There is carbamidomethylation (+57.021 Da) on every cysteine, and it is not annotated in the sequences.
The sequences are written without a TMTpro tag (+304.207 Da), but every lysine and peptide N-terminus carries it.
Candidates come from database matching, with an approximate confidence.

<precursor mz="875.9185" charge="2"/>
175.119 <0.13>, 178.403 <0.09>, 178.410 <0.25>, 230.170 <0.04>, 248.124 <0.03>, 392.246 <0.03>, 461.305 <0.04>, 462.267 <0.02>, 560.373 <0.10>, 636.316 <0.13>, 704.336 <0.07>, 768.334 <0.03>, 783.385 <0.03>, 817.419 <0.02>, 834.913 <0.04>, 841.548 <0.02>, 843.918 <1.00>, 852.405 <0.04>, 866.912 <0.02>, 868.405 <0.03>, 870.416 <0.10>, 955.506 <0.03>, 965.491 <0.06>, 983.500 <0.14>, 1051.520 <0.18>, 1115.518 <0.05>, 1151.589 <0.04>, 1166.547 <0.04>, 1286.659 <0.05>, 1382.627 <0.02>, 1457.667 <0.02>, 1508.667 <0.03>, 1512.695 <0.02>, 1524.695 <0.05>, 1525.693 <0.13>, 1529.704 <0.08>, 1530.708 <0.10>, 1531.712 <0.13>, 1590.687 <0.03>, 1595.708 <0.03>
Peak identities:
- 175.119: y1 +R
- 768.334: y6
- 1115.518: y9 +FSL
- 392.246: b1 +S
- 636.316: b3 +ED
- 783.385: b4 +F
- 870.416: b5 +S
- 983.500: b6 +L
- 1151.589: b8 +PA
- 704.336: y6-CH4SO
- 817.419: y7-CH4SO
- 1051.520: y9-CH4SO
- 1166.547: y10-CH4SO
- 852.405: b5-H2O
- 965.491: b6-H2O
- 955.506: a6
- 843.918: p-CH4SO^2
- 866.912: p-H2O^2
Possible identities: {"SEDFSLPAYM[+15.9949]DR": "99%"}
Monoisotopic mass: 1749.8204 Da; Share of listed intensity explained: 61%; Bond coverage: 7 of 11; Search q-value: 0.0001; Organism: Homo sapiens

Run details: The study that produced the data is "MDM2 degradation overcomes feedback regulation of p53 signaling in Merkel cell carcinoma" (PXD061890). The sample originates from Homo sapiens. The digest was prepared with trypsin. How were the spectra acquired? On Orbitrap Fusion Lumos, using HCD.